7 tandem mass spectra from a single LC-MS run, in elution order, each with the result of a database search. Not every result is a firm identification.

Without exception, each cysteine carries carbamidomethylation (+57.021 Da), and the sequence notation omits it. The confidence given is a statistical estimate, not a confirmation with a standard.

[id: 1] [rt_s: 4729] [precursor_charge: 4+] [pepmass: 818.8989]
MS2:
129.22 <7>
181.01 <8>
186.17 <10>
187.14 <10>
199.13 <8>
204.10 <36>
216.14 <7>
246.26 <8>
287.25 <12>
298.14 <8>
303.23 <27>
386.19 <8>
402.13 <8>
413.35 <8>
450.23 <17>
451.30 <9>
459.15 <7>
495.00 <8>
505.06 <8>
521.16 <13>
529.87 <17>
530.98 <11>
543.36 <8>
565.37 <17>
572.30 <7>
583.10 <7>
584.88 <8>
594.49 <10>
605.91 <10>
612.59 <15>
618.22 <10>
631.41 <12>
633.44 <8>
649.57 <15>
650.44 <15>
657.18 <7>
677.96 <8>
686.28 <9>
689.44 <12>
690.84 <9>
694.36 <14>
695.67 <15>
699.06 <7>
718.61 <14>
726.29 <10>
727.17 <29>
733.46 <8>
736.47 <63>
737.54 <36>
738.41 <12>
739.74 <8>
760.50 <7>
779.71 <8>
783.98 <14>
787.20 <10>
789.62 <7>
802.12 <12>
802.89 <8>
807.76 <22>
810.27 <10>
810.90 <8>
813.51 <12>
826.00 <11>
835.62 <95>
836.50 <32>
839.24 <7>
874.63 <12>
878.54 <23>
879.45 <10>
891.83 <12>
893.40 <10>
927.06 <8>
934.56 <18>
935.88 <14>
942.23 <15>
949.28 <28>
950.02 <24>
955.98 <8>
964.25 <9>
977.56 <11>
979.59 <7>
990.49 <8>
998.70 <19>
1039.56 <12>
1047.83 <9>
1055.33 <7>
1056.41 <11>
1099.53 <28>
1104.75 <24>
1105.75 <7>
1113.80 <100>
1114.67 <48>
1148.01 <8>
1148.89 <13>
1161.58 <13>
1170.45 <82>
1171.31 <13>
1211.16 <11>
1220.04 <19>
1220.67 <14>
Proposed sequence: KCLESAIANAENN[+0.9840]HDLDVDDLVVSQAFVGK - 0.35; alternatively KCLESAIANAEN[+0.9840]NHDLDVDDLVVSQAFVGK - 0.35; alternatively KCLESAIAN[+0.9840]AENNHDLDVDDLVVSQAFVGK - 0.25
What each peak is, assuming the first:
| m/z | ion |
|---|---|
| 129.22 | y1-H2O+ |
| 186.17 | y2-H2O+ |
| 204.10 | y2+ |
| 303.23 | y3+ |
| 402.13 | b3+ or b7++ |
| 450.23 | y4+ |
| 521.16 | y5+ |
| 529.87 | b10++ |
| 594.49 | b11++ |
| 618.22 | b5+ |
| 631.41 | y6-H2O+ |
| 649.57 | y6+ |
| 689.44 | b6+ |
| 736.47 | y7+ |
| 737.54 | y7+ iso1 |
| 835.62 | y8+ |
| 836.50 | y8+ iso1 |
| 891.83 | b16++ |
| 934.56 | y9+ |
| 949.28 | b17++ |
| 998.70 | b18++ |
| 1113.80 | b20++ |
| 1170.45 | b21++ |

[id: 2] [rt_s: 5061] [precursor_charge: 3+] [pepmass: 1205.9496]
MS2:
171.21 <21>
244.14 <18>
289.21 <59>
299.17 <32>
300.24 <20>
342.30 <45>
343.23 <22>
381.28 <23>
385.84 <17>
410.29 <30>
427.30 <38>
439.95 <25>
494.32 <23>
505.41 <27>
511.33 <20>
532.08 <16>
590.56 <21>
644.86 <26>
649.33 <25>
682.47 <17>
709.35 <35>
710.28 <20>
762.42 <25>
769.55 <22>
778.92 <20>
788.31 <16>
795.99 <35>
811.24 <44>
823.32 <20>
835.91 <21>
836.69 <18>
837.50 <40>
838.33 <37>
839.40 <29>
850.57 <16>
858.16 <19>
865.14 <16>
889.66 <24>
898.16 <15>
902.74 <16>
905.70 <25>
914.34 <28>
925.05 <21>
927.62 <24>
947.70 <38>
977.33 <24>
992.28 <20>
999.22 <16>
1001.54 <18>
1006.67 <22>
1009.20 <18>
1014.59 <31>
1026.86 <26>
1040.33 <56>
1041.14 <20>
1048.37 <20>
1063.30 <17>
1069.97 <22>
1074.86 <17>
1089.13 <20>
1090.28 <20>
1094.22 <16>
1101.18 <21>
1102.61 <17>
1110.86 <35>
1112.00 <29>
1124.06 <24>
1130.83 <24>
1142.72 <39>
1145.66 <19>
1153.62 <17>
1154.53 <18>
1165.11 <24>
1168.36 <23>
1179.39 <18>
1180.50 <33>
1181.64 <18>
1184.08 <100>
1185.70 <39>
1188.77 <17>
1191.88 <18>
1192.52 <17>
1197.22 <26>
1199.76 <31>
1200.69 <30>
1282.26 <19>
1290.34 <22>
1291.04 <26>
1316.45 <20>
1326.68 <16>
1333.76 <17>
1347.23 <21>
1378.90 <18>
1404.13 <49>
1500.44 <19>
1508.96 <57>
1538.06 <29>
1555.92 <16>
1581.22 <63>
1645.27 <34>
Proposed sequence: IGGVGASGPINLTTRPGGAGLTINQN[+0.9840]VFDGFQTDNR - 0.20; alternatively IGGVGASGPINLTTRPGGAGLTIN[+0.9840]QNVFDGFQTDNR - 0.15; alternatively IGGVGASGPINLTTRPGGAGLTINQNVFDGFQTDNR with an M+1 precursor - 0.15; alternatively IGGVGASGPINLTTRPGGAGLTINQNVFDGFQ[+0.9840]TDNR - 0.10; alternatively something unlisted - 0.40
What each peak is, assuming the first:
| m/z | ion |
|---|---|
| 171.21 | b2+ |
| 289.21 | y2+ |
| 505.41 | y4+ |
| 762.42 | y6-H2O+ |
| 837.50 | y7+ |
| 1063.30 | y20++ |
| 1291.04 | y24++ |
| 1347.23 | y25++ |
| 1404.13 | y26++ |
| 1508.96 | y28++ |
| 1538.06 | y29++ |
| 1581.22 | y30++ |
| 1645.27 | y32++ |

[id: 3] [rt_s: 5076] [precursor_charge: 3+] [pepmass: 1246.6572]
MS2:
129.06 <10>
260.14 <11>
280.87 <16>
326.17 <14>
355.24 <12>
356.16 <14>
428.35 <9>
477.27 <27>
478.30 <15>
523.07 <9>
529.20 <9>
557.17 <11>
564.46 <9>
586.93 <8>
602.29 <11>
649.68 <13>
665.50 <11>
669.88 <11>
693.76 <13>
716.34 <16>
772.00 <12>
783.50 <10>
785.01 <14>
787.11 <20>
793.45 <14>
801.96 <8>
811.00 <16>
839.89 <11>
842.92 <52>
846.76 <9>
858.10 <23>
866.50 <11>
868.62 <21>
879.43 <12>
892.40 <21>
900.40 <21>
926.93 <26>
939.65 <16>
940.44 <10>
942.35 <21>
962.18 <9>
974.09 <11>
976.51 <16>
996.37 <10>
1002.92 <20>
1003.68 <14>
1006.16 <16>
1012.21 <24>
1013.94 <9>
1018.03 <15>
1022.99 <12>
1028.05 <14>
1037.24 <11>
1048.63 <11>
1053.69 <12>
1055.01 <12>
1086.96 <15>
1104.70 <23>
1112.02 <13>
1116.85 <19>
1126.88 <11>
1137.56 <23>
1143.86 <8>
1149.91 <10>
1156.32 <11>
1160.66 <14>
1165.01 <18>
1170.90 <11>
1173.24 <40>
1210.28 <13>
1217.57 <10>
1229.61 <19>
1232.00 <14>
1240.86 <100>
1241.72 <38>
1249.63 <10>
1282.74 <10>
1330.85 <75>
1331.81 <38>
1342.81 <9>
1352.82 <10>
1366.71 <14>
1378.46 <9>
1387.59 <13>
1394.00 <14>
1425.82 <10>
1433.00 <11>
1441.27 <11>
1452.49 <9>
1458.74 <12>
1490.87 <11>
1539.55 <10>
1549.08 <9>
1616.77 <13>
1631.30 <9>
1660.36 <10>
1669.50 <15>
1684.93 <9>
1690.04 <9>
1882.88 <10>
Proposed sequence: NITAVGARPLAITDNLNFGNPEKPEVMGQLVGCLK with an M+1 precursor - 0.30; alternatively something unlisted - 0.70
What each peak is:
| m/z | ion |
|---|---|
| 260.14 | y2+ |
| 477.27 | y4+ |
| 783.50 | b8+ |
| 811.00 | b16++ |
| 842.92 | y15++ |
| 1104.70 | y10+ |
| 1170.90 | y33+++ |
| 1330.85 | y12+ |
| 1331.81 | y12+ iso1 |
| 1366.71 | b26++ |
| 1394.00 | b14+ |
| 1458.74 | y13+ |
| 1490.87 | b15-NH3+ |
| 1631.30 | b31++ |
| 1669.50 | y31++ |
| 1684.93 | y15+ |

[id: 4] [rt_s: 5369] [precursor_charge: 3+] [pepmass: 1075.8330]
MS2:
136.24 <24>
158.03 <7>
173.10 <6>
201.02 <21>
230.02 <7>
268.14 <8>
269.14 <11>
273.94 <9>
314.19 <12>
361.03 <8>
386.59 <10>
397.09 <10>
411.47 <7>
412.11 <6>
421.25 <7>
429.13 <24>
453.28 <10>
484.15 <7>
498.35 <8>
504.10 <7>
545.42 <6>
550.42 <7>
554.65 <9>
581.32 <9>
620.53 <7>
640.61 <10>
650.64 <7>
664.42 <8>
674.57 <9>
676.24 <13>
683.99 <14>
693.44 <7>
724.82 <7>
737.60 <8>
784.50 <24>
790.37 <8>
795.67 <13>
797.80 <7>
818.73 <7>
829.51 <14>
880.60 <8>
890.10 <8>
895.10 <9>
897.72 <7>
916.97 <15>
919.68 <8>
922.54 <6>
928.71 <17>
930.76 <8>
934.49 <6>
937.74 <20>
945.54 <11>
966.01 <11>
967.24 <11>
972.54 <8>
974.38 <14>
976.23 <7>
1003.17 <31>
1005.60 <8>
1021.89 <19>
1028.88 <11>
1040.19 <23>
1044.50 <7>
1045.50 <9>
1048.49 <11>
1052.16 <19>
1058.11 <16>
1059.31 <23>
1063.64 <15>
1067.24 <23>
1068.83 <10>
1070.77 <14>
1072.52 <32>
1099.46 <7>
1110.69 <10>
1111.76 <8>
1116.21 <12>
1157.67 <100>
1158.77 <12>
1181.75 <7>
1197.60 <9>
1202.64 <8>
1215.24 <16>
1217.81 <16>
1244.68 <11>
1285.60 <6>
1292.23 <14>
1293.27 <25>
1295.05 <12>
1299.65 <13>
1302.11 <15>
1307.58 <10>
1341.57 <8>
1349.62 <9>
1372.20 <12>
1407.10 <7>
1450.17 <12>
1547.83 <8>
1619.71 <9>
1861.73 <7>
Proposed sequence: no peptide assigned

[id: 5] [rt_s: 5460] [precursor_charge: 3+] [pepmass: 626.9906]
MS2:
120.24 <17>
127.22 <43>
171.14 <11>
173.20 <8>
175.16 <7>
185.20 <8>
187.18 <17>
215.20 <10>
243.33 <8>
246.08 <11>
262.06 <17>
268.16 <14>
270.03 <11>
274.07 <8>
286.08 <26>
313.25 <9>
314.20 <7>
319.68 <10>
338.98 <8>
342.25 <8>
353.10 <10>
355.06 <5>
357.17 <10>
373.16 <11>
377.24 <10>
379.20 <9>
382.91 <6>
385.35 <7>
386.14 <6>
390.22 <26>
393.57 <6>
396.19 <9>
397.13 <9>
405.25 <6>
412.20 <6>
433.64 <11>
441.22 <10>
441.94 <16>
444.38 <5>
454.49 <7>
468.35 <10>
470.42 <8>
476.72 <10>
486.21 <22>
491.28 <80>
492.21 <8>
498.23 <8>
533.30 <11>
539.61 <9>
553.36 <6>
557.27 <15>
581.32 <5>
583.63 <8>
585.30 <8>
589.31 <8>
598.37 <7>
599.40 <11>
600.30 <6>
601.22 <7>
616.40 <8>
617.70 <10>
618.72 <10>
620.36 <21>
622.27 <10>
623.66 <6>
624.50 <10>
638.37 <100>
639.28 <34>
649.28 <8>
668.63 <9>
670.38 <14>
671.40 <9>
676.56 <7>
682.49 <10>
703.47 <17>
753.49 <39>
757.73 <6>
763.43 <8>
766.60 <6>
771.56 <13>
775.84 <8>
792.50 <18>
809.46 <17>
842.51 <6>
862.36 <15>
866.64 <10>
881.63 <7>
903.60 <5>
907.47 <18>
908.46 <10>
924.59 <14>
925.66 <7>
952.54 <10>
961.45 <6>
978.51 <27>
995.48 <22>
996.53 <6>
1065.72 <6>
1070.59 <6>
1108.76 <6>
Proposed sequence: LGDAELATLADK[+43.0058]FTQSR - 0.90
What each peak is:
| m/z | ion |
|---|---|
| 120.24 | F immonium |
| 171.14 | b2+ |
| 175.16 | y1+ |
| 262.06 | y2+ |
| 268.16 | b3-H2O+ |
| 286.08 | b3+ |
| 319.68 | y5++ |
| 357.17 | b4+ |
| 373.16 | y3-NH3+ |
| 377.24 | b8-H2O++ |
| 390.22 | y3+ |
| 405.25 | y6++ |
| 486.21 | b5+ |
| 491.28 | y4+ |
| 492.21 | y4+ iso1 |
| 498.23 | y8++ |
| 581.32 | b6-H2O+ |
| 599.40 | b6+ |
| 620.36 | y5-H2O+ |
| 638.37 | y5+ |
| 639.28 | y5+ iso1 |
| 670.38 | b7+ |
| 809.46 | y6+ |
| 907.47 | y7-NH3+ |
| 908.46 | y7-NH3+ iso1 |
| 924.59 | y7+ |
| 925.66 | y7+ iso1 |
| 978.51 | y8-NH3+ |
| 995.48 | y8+ |
| 996.53 | y8+ iso1 |
| 1070.59 | b11+ |

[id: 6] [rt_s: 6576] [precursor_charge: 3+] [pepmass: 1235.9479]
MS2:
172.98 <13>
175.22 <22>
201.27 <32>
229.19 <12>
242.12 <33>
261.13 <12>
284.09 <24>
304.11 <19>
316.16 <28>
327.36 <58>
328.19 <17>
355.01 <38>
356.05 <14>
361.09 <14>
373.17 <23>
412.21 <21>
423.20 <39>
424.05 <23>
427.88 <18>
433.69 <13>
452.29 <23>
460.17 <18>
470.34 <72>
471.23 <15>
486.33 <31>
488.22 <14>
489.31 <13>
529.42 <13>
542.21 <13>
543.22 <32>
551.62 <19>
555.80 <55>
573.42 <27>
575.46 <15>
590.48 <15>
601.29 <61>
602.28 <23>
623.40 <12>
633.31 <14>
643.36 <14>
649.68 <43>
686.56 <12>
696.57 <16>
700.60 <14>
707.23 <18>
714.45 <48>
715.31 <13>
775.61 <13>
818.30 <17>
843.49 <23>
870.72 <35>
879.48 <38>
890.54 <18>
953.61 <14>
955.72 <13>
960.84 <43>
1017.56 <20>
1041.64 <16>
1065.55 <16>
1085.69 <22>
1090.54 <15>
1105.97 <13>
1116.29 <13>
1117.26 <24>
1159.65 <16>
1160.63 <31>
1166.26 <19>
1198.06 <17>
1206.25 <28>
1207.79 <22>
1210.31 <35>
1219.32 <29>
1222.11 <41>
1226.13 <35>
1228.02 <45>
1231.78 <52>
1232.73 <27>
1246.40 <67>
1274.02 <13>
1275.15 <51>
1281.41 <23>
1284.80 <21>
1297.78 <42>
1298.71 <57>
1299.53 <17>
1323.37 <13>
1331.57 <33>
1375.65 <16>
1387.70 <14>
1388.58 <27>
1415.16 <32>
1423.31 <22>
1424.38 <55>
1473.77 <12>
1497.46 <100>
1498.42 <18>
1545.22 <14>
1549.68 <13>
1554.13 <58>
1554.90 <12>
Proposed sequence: N[+0.9840]GSIDILFANIGELQSLYQTDDPDAAVAALREER - 0.90
What each peak is:
| m/z | ion |
|---|---|
| 172.98 | b2+ |
| 175.22 | y1+ |
| 242.12 | b3-H2O+ |
| 304.11 | y2+ |
| 373.17 | b4+ |
| 470.34 | b5-H2O+ |
| 471.23 | b5-H2O+ iso1 |
| 488.22 | b5+ |
| 601.29 | b6+ |
| 602.28 | b6+ iso1 |
| 649.68 | y12++ |
| 714.45 | b7+ |
| 715.31 | b7+ iso1 |
| 843.49 | b8-H2O+ |
| 960.84 | y17++ |
| 1085.69 | y10+ |
| 1159.65 | b11+ |
| 1297.78 | y12+ |
| 1387.70 | y25++ |
| 1423.31 | y26++ |

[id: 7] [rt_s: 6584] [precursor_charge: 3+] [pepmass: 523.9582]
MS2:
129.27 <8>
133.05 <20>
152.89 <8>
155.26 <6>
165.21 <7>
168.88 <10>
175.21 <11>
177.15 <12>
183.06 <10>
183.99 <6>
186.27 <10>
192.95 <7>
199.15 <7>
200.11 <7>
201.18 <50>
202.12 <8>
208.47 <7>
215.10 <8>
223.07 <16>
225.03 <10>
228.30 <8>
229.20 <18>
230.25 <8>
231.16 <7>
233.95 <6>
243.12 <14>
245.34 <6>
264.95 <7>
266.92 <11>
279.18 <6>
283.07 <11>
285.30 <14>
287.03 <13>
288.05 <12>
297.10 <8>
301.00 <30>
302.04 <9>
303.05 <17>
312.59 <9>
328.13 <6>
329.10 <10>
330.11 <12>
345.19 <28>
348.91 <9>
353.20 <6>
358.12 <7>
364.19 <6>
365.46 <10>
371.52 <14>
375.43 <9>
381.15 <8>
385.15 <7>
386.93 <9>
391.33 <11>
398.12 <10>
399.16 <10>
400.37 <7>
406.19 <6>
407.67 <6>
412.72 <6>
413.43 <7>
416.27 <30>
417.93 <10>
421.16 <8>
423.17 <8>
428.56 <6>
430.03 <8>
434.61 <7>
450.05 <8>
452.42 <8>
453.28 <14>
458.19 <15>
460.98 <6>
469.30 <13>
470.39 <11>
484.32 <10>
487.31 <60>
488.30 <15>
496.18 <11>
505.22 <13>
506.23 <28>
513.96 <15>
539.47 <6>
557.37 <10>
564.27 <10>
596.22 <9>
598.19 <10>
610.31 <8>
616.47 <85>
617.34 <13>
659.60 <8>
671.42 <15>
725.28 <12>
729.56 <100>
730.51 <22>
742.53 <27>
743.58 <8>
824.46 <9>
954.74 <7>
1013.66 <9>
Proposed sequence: N[+0.9840]ITGAVNAVIEAAGLR - 0.98
What each peak is:
| m/z | ion |
|---|---|
| 175.21 | y1+ |
| 201.18 | a2+ |
| 229.20 | b2+ |
| 330.11 | b3+ |
| 345.19 | y3+ |
| 365.46 | y7++ |
| 416.27 | y4+ |
| 458.19 | b5+ |
| 487.31 | y5+ |
| 488.30 | y5+ iso1 |
| 557.37 | b6+ |
| 616.47 | y6+ |
| 617.34 | y6+ iso1 |
| 671.42 | b7+ or y14++ |
| 729.56 | y7+ |
| 730.51 | y7+ iso1 |
| 742.53 | b8+ |
| 743.58 | b8+ iso1 |
| 954.74 | b10+ |
| 1013.66 | y10+ |

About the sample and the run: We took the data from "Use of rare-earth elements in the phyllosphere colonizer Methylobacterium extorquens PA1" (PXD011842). Sample source (organism): Methylorubrum extorquens PA1. Sample conditions: strain: PA1; material: bacterial cells. The digestion used trypsin. The instrument in this experiment was Orbitrap Fusion; ions were fragmented by HCD. Fragment masses are of low resolution, good to about 0.5 m/z.